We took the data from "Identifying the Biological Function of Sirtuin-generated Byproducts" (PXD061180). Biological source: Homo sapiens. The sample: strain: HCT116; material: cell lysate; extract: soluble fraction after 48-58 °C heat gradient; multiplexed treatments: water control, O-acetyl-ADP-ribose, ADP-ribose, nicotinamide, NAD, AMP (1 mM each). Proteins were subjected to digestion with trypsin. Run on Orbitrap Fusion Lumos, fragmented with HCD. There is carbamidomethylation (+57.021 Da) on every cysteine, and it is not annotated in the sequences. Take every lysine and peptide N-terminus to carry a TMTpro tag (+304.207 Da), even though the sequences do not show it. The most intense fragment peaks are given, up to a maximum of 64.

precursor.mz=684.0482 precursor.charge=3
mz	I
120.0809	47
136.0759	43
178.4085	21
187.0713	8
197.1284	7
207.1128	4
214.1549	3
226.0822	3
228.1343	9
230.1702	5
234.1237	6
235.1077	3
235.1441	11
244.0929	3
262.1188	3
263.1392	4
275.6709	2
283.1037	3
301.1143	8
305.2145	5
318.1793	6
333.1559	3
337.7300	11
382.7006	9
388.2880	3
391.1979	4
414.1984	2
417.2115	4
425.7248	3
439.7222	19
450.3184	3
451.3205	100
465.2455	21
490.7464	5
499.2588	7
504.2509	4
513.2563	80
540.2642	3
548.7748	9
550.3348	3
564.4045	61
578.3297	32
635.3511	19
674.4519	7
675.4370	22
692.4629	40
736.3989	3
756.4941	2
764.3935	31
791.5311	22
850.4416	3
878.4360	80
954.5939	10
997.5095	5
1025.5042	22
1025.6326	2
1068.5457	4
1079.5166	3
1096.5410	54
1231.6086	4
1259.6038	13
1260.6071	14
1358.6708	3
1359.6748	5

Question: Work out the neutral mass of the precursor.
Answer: It is 2049.123 Da, since (m/z − 1.00728) × 3 gives that value.

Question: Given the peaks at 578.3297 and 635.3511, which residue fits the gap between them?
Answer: The gap equals 57.0214 and corresponds to glycine (G), which has a residue mass of 57.0215.

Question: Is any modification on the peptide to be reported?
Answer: No, nothing to report.

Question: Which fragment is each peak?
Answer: {"y1": 451.3205, "y2": 564.4045, "y3": 692.4629, "y4": 791.5311, "y5": 954.5939, "y6": 1025.6326, "b1": 465.2455, "b2": 578.3297, "b3": 635.3511, "b4": 764.3935, "b5": 878.4360, "b6": 1025.5042, "b7": 1096.5410, "b8": 1259.6038, "b9": 1358.6708, "y3-H2O": 674.4519, "y3-NH3": 675.4370, "b7-NH3": 1079.5166, "a2": 550.3348, "a4": 736.3989, "a5": 850.4416, "a6": 997.5095, "a7": 1068.5457, "a8": 1231.6086, "int(GE)": 187.0713, "int(AY-CO)": 207.1128, "int(EN-H2O)": 226.0822, "int(VQ)": 228.1343, "int(NF-CO)": 234.1237, "int(AY)": 235.1077, "int(YV-CO)": 235.1441, "int(EN)": 244.0929, "int(NF)": 262.1188, "int(YV)": 263.1392, "int(GEN-H2O)": 283.1037, "int(GEN)": 301.1143, "int(NFA)": 333.1559, "int(YVQ)": 391.1979, "int(IGEN)": 414.1984, "imm(F)": 120.0809, "imm(Y)": 136.0759, "cleaved tag": 305.2145, "b8 iso1": 1260.6071}

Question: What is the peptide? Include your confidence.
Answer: {"CIGENFAYVQIK": 0.99}